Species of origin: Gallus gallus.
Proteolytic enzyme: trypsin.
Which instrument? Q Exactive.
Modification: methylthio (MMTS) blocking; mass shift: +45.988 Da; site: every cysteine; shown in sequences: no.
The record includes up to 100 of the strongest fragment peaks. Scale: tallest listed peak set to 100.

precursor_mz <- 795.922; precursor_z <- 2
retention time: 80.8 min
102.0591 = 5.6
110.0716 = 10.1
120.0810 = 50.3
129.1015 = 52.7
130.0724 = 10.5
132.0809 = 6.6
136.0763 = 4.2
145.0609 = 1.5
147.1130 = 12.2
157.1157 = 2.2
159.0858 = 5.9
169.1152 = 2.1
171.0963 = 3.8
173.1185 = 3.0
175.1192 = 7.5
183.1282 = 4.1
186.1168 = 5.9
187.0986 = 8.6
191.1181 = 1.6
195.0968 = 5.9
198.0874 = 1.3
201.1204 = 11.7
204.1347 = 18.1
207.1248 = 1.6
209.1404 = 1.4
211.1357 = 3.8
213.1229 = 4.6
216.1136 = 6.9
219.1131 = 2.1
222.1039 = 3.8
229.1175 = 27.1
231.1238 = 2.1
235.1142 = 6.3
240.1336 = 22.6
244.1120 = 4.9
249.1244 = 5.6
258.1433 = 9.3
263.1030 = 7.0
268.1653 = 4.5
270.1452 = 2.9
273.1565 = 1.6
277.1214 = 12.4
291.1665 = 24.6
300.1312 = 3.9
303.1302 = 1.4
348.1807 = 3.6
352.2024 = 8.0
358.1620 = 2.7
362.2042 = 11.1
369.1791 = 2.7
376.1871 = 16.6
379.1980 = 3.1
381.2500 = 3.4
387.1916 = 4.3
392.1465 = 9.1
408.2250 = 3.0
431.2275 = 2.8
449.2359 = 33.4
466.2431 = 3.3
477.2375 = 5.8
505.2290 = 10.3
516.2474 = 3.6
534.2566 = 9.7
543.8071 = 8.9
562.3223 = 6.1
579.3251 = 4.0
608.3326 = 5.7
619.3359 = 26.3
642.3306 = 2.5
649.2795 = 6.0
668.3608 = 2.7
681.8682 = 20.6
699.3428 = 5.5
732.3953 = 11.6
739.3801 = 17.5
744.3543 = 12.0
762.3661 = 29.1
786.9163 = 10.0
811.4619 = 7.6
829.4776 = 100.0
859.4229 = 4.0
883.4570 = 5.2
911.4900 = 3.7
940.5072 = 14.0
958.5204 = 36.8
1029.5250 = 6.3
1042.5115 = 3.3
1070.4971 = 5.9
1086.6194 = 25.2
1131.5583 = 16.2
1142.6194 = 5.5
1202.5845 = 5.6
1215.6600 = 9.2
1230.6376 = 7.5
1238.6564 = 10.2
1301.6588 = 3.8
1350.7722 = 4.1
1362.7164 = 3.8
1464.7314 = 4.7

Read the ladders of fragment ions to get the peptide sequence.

The precursor m/z of 795.922 at charge 2+ translates to a neutral mass of 1589.829 Da.

From the C-terminus, the y series, with water plus one proton (19.018) as its origin:
y1 147.1130: +128.0952 = K
y2 204.1347: +57.0217 = G
y3 291.1665: +87.0318 = S
y4 362.2042: +71.0377 = A
y5 449.2359: +87.0317 = S
y6 562.3223: +113.0864 = L/I
y7 619.3359: +57.0136 = G
y9 829.4776: +210.1417 = a gap that may be L/I + P (this step gives no order)
y10 958.5204: +129.0428 = E
y11 1086.6194: +128.0990 = K
y12 1215.6600: +129.0406 = E
y13 1362.7164: +147.0564 = F
Interval from the last y ion to the full peptide (MH+): 228.12 = a gap that may be D + L/I, or E + V (this step gives no order)

Take a proton (1.007) as the start and read the b series from the N-terminus:
b2 229.1175: +228.1102 = a gap that may be D + L/I, or E + V, or M + P (this step gives no order)
b3 376.1871: +147.0696 = F
b4 505.2290: +129.0419 = E
b6 762.3661: +257.1371 = a gap that may be E + K, or R + T (this step gives no order)
b7 859.4229: +97.0568 = P
b9 1029.5250: +170.1021 = a gap that may be A + V, or G + L/I (this step gives no order)
b10 1142.6194: +113.0944 = L/I

From b 859.4229, y 619.3359 and the neutral mass: 113.09 = L/I

These singly charged ions give only part of the sequence: <228.1102>FEKEPLGLSASGK. L stands for leucine or isoleucine, which have the same mass.

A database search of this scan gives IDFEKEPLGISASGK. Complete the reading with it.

Gap 228.1102 -> ID (228.111)
Its calculated mass is 1589.830 Da, and the precursor gives 1589.829.

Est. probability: 99%
Matched peaks: 829.4776 is y(9), 129.1015 is y(1)-18, 120.0810 is imm(F), 958.5204 is y(10), 449.2359 is y(5), 762.3661 is b(6), 229.1175 is b(2), 619.3359 is y(7), 1086.6194 is y(11), 291.1665 is y(3), 240.1336 is EK-18 internal, 681.8682 is y(13)^2, 204.1347 is y(2), 739.3801 is y(14)^2, 376.1871 is b(3), 940.5072 is y(10)-18, 147.1130 is y(1), 744.3543 is b(6)-18, 362.2042 is y(4), 505.2290 is b(4), 786.9163 is precursor-18^2, 534.2566 is FEKE internal, 258.1433 is EK internal, 1215.6600 is y(12), 392.1465 is DFE internal, 543.8071 is y(11)^2, 811.4619 is y(9)-18, 263.1030 is DF internal, 1029.5250 is b(9), 562.3223 is y(6), 477.2375 is a(4), 608.3326 is y(12)^2, 1142.6194 is b(10), 268.1653 is PLG internal, 859.4229 is b(7), 1362.7164 is y(13), 381.2500 is PLGI internal, 431.2275 is y(5)-18, 642.3306 is b(12)-17^2, 273.1565 is y(3)-18, 145.0609 is SG internal, 303.1302 is SASG internal